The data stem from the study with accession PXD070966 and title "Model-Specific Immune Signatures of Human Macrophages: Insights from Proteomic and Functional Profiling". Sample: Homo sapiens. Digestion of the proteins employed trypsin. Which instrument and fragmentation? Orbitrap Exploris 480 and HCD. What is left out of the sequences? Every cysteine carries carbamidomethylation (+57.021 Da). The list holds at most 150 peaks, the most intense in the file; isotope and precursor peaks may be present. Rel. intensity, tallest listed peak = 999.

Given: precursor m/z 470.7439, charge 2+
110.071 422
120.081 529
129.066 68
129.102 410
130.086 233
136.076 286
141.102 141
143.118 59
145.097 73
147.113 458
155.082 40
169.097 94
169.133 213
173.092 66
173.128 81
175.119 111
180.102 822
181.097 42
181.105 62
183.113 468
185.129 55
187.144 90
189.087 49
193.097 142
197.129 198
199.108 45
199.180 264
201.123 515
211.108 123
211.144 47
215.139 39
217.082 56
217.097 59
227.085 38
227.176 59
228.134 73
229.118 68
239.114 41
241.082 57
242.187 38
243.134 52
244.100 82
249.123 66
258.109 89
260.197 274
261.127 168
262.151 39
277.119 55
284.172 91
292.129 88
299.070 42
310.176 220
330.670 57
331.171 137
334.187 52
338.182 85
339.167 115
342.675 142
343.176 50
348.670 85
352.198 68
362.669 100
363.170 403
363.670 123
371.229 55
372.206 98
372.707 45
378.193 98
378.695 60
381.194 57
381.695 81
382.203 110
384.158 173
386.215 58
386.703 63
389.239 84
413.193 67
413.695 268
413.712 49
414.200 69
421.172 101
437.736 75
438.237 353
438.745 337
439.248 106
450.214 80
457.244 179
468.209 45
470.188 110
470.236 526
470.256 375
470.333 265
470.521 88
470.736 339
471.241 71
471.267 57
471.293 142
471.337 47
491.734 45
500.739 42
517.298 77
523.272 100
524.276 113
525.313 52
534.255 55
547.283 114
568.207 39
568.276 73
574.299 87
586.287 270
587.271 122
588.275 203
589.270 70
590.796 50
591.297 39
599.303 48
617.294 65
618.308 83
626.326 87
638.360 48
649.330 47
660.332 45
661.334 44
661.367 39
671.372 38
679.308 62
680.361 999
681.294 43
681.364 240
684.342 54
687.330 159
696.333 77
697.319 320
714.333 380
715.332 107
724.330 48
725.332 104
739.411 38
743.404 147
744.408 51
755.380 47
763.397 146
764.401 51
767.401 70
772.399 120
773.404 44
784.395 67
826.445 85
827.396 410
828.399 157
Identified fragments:
ion	m/z
y1 +K	147.113
y2 +L	260.197
y3 +E	389.239
y4 +Q	517.298
y5 +Y	680.361
y6 +M[+15.9949]	827.396
b2 +LM[+15.9949]	261.127
b5 +YQE	681.294
y1-H2O	129.102
y1-NH3	130.086
y2-H2O	242.187
y3-H2O	371.229
y6-CH4SO	763.397
b2-CH4SO	197.129
b5-CH4SO	617.294
precursor-CH4SO^2	438.745
immonium Y	136.076
precursor-CH4SO^2 13C	439.248
y5 13C	681.364
y6-CH4SO 13C	764.401
y6 13C	828.399
Top candidate: LM[+15.9949]YQELK (0.99)
Modifications: oxidation on M2
Chemical formula: C42H69N9O13S
Theoretical neutral mass: 939.4736 Da
Precursor error: -0.3 ppm
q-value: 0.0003
Protein: 5'-3' exonuclease PLD3 (PLD3, Q8IV08)
Residues whose order the peaks leave open: none